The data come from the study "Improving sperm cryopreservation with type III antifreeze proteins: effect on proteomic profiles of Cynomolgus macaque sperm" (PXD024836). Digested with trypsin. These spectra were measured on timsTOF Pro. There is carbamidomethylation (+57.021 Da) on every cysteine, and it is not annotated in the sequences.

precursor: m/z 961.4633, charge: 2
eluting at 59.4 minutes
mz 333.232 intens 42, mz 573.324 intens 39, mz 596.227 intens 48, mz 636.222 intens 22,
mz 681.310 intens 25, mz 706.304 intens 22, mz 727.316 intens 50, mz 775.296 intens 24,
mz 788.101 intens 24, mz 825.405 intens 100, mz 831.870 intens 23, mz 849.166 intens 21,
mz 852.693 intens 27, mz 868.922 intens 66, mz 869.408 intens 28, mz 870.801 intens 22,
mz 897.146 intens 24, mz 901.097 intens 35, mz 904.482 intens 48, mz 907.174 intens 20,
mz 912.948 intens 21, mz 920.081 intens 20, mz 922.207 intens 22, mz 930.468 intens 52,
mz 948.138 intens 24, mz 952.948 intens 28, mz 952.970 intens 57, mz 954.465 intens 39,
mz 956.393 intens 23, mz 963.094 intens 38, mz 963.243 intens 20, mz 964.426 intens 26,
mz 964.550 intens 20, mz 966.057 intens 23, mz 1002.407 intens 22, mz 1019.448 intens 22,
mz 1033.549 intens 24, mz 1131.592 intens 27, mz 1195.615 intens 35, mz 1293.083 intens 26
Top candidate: GQSPEDIYQM[Oxidation]ALNQALK (strong, 90%)
Modifications: oxidation on M10
Formula: C82H132N22O29S
Calculated monoisotopic mass: 1920.9251 Da
Precursor error: -6.8 ppm
Share of listed intensity explained: 30%
Cleavages seen: 5 of 16
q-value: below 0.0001
Neutral mass: 1920.912 Da
Identified fragments: 573.324 y5, 904.482 y8, 825.405 y14^2+, 868.922 y15^2+, 727.316 b7, 596.227 b6-H2O, 952.948 p-NH3^2+